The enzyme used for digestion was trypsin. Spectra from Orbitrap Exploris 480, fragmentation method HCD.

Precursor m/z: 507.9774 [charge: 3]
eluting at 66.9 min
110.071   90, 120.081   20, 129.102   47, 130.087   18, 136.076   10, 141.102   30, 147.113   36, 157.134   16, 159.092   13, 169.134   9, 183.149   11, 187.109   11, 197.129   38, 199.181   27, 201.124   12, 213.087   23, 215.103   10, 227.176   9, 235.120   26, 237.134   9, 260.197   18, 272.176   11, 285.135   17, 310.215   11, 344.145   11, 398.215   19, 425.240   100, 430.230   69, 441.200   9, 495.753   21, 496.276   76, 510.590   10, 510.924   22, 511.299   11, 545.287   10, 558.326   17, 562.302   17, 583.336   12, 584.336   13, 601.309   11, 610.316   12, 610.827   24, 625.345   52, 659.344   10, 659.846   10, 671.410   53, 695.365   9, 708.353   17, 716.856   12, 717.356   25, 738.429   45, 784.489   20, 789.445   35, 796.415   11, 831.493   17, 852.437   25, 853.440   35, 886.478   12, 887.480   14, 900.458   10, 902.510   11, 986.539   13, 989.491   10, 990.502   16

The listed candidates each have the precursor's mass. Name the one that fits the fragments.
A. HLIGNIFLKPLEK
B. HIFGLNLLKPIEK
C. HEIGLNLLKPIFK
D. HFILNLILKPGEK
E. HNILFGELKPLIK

Chosen: D (HFILNLILKPGEK).

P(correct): 99%
Identified fragments:
110.071: immonium H
430.230: y4+
671.410: y6+
625.345: b5+
129.102: y1-H2O+
738.429: b6+
147.113: y1+
120.081: immonium F
784.489: y7+
398.215: b3+
130.087: y1-NH3+
285.135: b2+
558.326: y5+
511.299: b4+